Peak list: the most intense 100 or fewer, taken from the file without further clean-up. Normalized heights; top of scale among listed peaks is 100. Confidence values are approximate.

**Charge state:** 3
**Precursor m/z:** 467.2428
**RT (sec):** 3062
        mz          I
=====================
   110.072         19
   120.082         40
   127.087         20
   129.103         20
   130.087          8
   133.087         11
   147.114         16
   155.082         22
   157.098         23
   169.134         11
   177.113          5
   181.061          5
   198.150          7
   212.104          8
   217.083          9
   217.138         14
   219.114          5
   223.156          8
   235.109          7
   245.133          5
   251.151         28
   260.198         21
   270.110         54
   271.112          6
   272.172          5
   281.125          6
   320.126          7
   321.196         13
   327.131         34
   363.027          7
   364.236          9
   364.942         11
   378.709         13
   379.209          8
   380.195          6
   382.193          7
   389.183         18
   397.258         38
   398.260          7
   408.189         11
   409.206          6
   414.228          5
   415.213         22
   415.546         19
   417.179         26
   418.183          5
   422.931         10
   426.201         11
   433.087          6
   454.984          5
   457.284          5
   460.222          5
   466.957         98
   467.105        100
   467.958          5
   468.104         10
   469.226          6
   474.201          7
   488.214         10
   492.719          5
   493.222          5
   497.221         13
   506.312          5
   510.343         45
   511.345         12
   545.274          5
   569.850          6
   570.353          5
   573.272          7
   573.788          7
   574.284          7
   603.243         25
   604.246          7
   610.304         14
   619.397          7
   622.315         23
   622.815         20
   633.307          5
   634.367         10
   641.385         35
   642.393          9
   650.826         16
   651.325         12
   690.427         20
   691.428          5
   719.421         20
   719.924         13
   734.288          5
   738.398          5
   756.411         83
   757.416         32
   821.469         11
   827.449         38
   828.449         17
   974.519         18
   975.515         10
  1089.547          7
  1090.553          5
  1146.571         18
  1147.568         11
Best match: VGPGDFAN(+0.98)MLHLK
Posterior probability: 99%
Chemical formula: C63H98N16O18S | Calculated monoisotopic mass: 1398.6966 Da | Bonds covered: 12 of 12 | Protein's organism: Homo sapiens | Residues whose order the peaks leave open: none
Explained peaks:
m/z 110.072: imm H
m/z 120.082: imm F
m/z 127.087: int(GP-28)
m/z 129.103: a2
m/z 130.087: y1-17
m/z 147.114: y1
m/z 155.082: int(GP)
m/z 157.098: b2
m/z 212.104: int(GPG)
m/z 217.138: int(ML-28)
m/z 219.114: int(FA)
m/z 223.156: int(LH-28)
m/z 245.133: int(ML)
m/z 251.151: int(LH)
m/z 260.198: y2
m/z 270.110: int(PGD)
m/z 271.112: int(PGD) isotope
m/z 320.126: int(GDF)
m/z 321.196: y5^2
m/z 327.131: int(GPGD)
m/z 364.236: int(LHL)
m/z 378.709: y6^2
m/z 379.209: y6^2 isotope
m/z 382.193: int(MLH)
m/z 397.258: y3
m/z 398.260: y3 isotope
m/z 408.189: b5-18
m/z 414.228: y7^2
m/z 415.213: y11^3
m/z 415.546: y11^3 isotope
m/z 417.179: int(PGDF)
m/z 418.183: int(PGDF) isotope
m/z 426.201: b5
m/z 488.214: int(PGDFA)
m/z 497.221: int(N(+0.98)MLH)
m/z 510.343: y4
m/z 511.345: y4 isotope
m/z 545.274: y9^2
m/z 573.272: b6
m/z 573.788: y10^2
m/z 574.284: y10^2 isotope
m/z 603.243: int(PGDFAN(+0.98))
m/z 604.246: int(PGDFAN(+0.98)) isotope
m/z 622.315: y11^2
m/z 622.815: y11^2 isotope
m/z 641.385: y5
m/z 642.393: y5 isotope
m/z 650.826: y12^2
m/z 651.325: y12^2 isotope
m/z 756.411: y6
m/z 757.416: y6 isotope
m/z 827.449: y7
m/z 828.449: y7 isotope
m/z 974.519: y8
m/z 975.515: y8 isotope
m/z 1089.547: y9
m/z 1090.553: y9 isotope
m/z 1146.571: y10
m/z 1147.568: y10 isotope

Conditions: Organism(s): Homo sapiens. Enzymatic digestion was performed using trypsin. Fragmentation type: HCD.